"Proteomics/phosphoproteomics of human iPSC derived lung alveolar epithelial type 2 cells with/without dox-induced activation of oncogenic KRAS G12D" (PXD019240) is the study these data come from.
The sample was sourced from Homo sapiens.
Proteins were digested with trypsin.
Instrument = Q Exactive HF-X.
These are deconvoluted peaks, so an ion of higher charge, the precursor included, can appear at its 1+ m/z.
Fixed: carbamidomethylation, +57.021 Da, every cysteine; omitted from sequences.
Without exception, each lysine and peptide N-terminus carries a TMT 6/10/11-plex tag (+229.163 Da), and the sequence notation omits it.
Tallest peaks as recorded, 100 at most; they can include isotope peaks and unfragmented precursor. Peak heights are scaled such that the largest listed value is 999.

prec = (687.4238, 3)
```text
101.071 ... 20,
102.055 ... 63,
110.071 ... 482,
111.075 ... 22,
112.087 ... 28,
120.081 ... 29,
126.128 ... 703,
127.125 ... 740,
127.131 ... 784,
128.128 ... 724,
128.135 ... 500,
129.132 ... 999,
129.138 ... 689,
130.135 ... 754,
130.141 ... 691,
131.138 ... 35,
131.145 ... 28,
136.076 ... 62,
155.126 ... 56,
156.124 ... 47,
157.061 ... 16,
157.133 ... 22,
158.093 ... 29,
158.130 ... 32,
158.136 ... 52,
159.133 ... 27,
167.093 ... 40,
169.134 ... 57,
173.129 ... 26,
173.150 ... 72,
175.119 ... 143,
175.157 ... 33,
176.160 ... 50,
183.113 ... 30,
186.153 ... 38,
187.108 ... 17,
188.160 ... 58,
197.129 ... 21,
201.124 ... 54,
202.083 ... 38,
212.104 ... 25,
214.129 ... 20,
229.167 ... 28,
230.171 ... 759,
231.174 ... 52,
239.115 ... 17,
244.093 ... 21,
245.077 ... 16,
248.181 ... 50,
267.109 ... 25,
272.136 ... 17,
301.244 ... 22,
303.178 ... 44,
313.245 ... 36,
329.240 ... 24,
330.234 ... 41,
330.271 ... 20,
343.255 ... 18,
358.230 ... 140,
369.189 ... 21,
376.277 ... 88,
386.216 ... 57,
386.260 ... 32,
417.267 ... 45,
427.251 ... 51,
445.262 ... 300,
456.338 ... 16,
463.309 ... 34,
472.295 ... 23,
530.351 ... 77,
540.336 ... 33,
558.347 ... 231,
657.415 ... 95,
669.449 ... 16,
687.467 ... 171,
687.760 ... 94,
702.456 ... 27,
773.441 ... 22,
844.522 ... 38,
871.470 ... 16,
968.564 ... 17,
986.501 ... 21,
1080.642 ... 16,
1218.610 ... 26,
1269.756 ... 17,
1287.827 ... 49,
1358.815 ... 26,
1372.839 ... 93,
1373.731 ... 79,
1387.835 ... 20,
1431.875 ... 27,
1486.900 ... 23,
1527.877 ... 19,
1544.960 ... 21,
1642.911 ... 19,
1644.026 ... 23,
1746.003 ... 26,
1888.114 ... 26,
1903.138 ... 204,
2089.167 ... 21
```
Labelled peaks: 120.081 imm F, 126.128 tag reporter, 127.125 tag reporter, 127.131 tag reporter, 128.128 tag reporter, 128.135 tag reporter, 129.132 tag reporter, 129.138 tag reporter, 130.135 tag reporter, 130.141 tag reporter, 131.138 tag reporter, 131.145 tag reporter, 136.076 imm Y, 230.171 tag ion, 231.174 tag ion M+1, 376.277 y_1, 463.309 y_2, 702.456 b_2, 773.441 y_4, 1287.827 b_5, 1358.815 y_7
Matches:
* KDLKDYFSK [0.90]
Modified residues: only the fixed ones | Formula: C85[13C]16H162N16[15N]4O24 | Calculated monoisotopic mass: 2059.2489 Da | Share of listed intensity explained: 65% | Bonds covered: 4 of 8